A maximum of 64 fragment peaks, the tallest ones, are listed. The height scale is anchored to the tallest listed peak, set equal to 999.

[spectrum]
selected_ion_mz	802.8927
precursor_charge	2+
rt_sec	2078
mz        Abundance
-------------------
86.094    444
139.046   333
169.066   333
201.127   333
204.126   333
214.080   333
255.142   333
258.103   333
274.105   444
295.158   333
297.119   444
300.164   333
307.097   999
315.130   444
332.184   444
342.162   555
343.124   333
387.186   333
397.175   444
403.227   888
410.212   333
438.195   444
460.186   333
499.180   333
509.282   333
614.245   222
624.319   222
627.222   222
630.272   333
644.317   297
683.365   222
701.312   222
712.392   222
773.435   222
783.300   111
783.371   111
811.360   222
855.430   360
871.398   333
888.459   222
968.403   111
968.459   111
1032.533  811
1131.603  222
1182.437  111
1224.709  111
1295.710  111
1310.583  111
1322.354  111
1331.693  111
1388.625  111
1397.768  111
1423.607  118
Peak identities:
| m/z | ion |
|---|---|
| 204.13 | y2 |
| 332.18 | y4 |
| 403.23 | y5 |
| 773.44 | y9 |
| 888.46 | y10 |
| 1032.53 | y12 |
| 1131.60 | y13 |
| 1331.69 | y15 |
| 274.11 | b3 |
| 871.40 | y10-NH3 |
| 169.07 | b2-H2O |
| 343.12 | b4-H2O |
| 86.09 | immonium L/I |
Sequence: EGSSLVGSDAGELAGAGK, highly likely, 90%
Mods: none
Molecular formula: C65H109N19O28
Monoisotopic mass: 1603.7689 Da
Intensity explained: 31%
Cleavages seen: 8 of 17
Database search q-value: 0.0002
Order not fixed by the main ion series: E1-S3, S4-L5, G7-S8, A10-L13, G15-A16, G17-K18

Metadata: Phosphopeptide enrichment by HAMMOC (hydroxy acid-modified metal oxide chromatography) followed by LC-MS/MS; some runs analyse a precipitate fraction. The protein sample was treated with trypsin for digestion.